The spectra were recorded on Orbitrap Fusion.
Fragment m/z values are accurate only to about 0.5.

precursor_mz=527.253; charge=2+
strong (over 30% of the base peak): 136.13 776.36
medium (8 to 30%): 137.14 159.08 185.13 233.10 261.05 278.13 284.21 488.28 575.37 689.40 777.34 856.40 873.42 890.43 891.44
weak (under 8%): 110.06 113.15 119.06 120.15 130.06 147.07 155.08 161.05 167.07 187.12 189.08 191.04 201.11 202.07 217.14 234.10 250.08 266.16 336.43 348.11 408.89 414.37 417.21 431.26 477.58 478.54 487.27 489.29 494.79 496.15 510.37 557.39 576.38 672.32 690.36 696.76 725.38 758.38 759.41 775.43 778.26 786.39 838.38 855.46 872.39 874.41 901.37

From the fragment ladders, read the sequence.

The precursor at m/z 527.253 with charge 2+ has a neutral mass of 1052.491 Da.

Reading from the C-terminal end, the y series starts at water plus a proton (19.018):
y? 185.13: +166.11 = a stretch that the mass alone does not identify
y? 284.21: +99.08 = V
y? 431.26: +147.05 = F
y? 488.28: +57.02 = G
y? 575.37: +87.09 = S
y? 689.40: +114.03 = N
y? 776.36: +86.96 = S
y? 890.43: +114.07 = N
The last y ion falls 163.07 short of MH+, which corresponds to Y

Sequence with mass gaps: YNSNSGFV(166.11 Da).

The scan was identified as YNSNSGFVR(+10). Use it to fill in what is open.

166.11: R(+10), 166.109 by calculation
Its calculated mass is 1052.491 Da, and the precursor gives 1052.491.

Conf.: 99%
Peak assignments: 776.36 [y7]; 575.37 [y5]; 890.43 [y8]; 777.34 [y7 isotope]; 689.40 [y6]; 185.13 [y1]; 488.28 [y4]; 278.13 [b2]; 261.05 [b2-NH3]; 873.42 [y8-NH3]; 891.44 [y8 isotope]; 284.21 [y2]; 576.38 [y5 isotope]; 690.36 [y6 isotope]; 758.38 [y7-H2O]; 672.32 [y6-NH3]; 250.08 [a2]; 266.16 [y2-H2O]; 120.15 [immonium F]; 872.39 [y8-H2O]; 431.26 [y3]; 874.41 [y8-NH3 isotope]; 557.39 [y5-H2O]; 489.29 [y4 isotope]; 348.11 [b3-NH3]